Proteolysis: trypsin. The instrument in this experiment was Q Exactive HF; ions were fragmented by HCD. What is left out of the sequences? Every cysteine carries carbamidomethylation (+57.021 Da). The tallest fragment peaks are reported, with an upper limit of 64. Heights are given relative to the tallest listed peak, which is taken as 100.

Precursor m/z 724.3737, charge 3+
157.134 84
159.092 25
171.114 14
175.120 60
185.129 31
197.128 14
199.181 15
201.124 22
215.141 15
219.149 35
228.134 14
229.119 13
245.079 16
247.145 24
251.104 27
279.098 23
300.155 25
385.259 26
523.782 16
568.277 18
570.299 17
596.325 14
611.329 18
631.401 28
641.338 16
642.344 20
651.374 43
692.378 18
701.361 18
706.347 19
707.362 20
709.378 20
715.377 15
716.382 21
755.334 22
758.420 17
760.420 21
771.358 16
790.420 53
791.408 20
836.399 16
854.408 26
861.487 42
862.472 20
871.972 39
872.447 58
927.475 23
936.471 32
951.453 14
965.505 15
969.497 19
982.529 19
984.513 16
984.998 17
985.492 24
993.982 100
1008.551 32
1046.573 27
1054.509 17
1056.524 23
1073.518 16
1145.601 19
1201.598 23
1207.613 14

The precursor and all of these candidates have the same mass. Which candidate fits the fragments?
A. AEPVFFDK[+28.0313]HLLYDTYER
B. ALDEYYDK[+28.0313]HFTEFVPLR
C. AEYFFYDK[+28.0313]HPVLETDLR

B
Matched b and y fragment ions: 2 for A, 14 for B and 1 for C.

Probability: 90%
Labelled peaks: 157.13 a2 | 175.12 y1 | 185.13 b2 | 300.16 b3 | 385.26 y3 | 631.40 y5 | 651.37 y10++ | 755.33 b6 | 760.42 y6 | 790.42 y12++ | 861.49 y7 | 927.48 y14-H2O++ | 936.47 y14++ | 993.98 y15++ | 1008.55 y8 | 1145.60 y9